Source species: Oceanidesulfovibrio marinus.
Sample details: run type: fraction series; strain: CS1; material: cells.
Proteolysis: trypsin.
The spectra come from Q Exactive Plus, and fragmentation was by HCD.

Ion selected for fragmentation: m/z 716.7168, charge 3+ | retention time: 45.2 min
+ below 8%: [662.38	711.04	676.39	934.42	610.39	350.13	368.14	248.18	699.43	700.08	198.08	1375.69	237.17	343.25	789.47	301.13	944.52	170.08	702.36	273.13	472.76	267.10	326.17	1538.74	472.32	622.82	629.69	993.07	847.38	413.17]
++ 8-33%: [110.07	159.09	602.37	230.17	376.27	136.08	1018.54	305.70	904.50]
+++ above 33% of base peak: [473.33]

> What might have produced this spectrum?
#1 [TMT6plex]-IGFEIDNWGNYHPK[TMT6plex], 0.99

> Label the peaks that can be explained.
110.07 = imm(H) | 136.08 = imm(Y) | 159.09 = imm(W) | 230.17 = whole tag | 237.17 = y2++ | 273.13 = internal NW-CO | 301.13 = internal NW | 305.70 = y3++ | 343.25 = b1+ | 376.27 = y1+ | 472.76 = y6++ | 473.33 = y2+ | 610.39 = y3+ | 622.82 = y8++ | 676.39 = b4+ | 711.04 = precursor-NH3+++ | 789.47 = b5+ | 904.50 = b6+ | 944.52 = y6+ | 1018.54 = b7+ | 1375.69 = b10+ | 1538.74 = b11+

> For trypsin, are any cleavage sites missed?
No missed sites.

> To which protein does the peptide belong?
Uncharacterized protein (DQK91_00635, A0A6P1ZPJ1), residues 301 to 314; number of other genes with the same peptide: 1.

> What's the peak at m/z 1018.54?
That peak, m/z 1018.54, is b7+: the first 7 residues (IGFEIDN), charge 1+.

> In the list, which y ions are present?
y1, y2, y3, y6 and y8.